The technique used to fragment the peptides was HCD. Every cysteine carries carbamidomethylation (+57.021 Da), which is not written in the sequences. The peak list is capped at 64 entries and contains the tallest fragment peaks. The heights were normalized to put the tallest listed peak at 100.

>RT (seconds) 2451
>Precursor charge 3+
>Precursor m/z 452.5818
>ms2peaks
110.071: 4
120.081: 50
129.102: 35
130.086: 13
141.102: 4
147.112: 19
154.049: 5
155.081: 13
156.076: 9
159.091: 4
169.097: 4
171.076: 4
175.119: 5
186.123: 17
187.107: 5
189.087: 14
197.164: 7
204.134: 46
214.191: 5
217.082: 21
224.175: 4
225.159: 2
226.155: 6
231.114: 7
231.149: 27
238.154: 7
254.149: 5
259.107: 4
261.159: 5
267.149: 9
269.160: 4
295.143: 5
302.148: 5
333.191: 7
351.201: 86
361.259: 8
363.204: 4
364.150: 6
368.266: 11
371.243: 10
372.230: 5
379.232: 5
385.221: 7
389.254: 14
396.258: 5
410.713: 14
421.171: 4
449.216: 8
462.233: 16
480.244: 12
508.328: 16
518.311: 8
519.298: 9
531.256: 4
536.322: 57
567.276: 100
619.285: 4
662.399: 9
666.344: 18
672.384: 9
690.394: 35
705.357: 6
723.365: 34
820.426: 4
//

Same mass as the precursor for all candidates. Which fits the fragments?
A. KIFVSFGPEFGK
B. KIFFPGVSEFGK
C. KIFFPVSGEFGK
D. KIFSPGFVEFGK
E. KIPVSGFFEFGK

B, KIFFPGVSEFGK. The b and y ion matches total 5 for A, 11 for B, 9 for C, 5 for D and 4 for E.

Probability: 99%
Annotated peaks: 120.081 -> imm. F | 129.102 -> y1-H2O | 130.086 -> y1-NH3 | 147.112 -> y1 | 155.081 -> PG internal | 186.123 -> b3-H2O²⁺ | 187.107 -> y2-NH3 | 189.087 -> SE-CO internal | 204.134 -> y2 | 214.191 -> a2 | 217.082 -> SE internal | 224.175 -> b2-H2O | 225.159 -> b2-NH3 | 254.149 -> PGV internal | 261.159 -> IF internal | 267.149 -> FF-CO internal | 295.143 -> FF internal | 302.148 -> FPG internal | 333.191 -> y3-H2O | 351.201 -> y3 | 361.259 -> a3 | 364.150 -> SEF internal | 371.243 -> b3-H2O | 372.230 -> b3-NH3 | 389.254 -> b3 | 410.713 -> y8²⁺ | 421.171 -> SEFG internal | 449.216 -> FFPG internal | 462.233 -> y4-H2O | 480.244 -> y4 | 508.328 -> a4 | 518.311 -> b4-H2O | 519.298 -> b4-NH3 | 536.322 -> b4 | 567.276 -> y5 | 662.399 -> a6 | 666.344 -> y6 | 672.384 -> b6-H2O | 690.394 -> b6 | 705.357 -> y7-H2O | 723.365 -> y7